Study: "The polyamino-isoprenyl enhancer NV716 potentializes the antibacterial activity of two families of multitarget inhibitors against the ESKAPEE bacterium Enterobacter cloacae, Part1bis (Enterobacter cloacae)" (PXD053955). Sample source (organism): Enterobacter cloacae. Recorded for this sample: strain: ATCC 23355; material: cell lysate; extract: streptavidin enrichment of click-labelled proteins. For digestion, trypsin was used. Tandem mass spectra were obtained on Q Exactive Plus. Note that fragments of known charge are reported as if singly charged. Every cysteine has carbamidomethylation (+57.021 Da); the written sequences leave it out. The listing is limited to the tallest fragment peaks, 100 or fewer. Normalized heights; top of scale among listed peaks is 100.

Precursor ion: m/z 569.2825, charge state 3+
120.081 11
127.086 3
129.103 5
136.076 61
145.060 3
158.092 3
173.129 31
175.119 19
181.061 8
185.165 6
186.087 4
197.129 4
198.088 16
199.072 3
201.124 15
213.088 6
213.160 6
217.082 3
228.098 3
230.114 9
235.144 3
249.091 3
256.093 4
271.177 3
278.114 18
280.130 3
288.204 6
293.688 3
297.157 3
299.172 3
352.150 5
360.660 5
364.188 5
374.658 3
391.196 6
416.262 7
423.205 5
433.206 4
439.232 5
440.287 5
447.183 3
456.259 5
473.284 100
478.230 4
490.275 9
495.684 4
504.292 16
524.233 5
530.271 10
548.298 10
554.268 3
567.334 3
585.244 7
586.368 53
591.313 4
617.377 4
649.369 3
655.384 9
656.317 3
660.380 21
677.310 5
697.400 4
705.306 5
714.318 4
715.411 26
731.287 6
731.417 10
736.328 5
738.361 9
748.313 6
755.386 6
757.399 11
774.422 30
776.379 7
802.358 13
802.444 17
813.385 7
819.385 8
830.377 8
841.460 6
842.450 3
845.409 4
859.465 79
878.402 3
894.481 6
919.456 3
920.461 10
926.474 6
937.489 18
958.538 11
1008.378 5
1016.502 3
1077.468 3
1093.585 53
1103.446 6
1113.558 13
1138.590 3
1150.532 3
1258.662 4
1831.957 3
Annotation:
136.076 → imm Y
145.060 → int(GS)
158.092 → y1-NH3
175.119 → y1
186.087 → int(GQ)
199.072 → int(SE-H2O)
213.088 → b2-CH4SO
217.082 → int(SE)
249.091 → a2
271.177 → y2-NH3
288.204 → y2
293.688 → y5^2
299.172 → int(IGQ)
374.658 → b5^2
416.262 → y3
456.259 → y4-NH3
473.284 → y4
585.244 → b4
586.368 → y5
697.400 → y6-H2O
715.411 → y6
731.287 → b5-NH3
748.313 → b5
802.444 → y7
841.460 → y8-H2O
859.465 → y8
958.538 → y9
1103.446 → b9-NH3
1258.662 → y11
Putative IDs:
1) M(+15.99)EK(+43.01)HYVGSEIGQLR (0.80)
2) (+43.01)-M(+15.99)EKHYVGSEIGQLR (0.10)
Measured neutral mass: 1704.826 Da